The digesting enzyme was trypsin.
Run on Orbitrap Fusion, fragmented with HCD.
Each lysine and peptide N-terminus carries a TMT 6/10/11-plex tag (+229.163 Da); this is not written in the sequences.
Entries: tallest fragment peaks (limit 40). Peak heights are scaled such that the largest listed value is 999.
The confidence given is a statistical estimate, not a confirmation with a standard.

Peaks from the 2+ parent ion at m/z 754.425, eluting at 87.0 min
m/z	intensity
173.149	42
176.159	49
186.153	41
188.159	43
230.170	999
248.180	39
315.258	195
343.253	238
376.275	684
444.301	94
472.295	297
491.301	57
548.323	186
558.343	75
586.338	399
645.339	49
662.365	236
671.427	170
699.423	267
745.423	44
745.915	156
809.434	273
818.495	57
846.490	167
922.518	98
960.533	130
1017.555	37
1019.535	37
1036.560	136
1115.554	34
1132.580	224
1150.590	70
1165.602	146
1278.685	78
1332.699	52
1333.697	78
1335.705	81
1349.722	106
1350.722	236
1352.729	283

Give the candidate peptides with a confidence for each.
{"LENLFNGDK": "near certain, 99%"}

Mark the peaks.
376.275 -> y1+; 491.301 -> y2+; 548.323 -> y3+; 662.365 -> y4+; 809.434 -> y5+; 922.518 -> y6+; 1036.560 -> y7+; 1165.602 -> y8+; 343.253 -> b1+; 472.295 -> b2+; 586.338 -> b3+; 699.423 -> b4+; 846.490 -> b5+; 960.533 -> b6+; 1017.555 -> b7+; 1132.580 -> b8+; 645.339 -> y4-NH3+; 1019.535 -> y7-NH3+; 1115.554 -> b8-NH3+; 315.258 -> a1+; 444.301 -> a2+; 558.343 -> a3+; 671.427 -> a4+; 818.495 -> a5+; 745.423 -> precursor-H2O++; 745.915 -> precursor-NH3++; 230.170 -> cleaved tag

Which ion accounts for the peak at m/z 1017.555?
Assignment for m/z 1017.555: b7+, i.e. the first 7 residues (LENLFNG), charge 1+.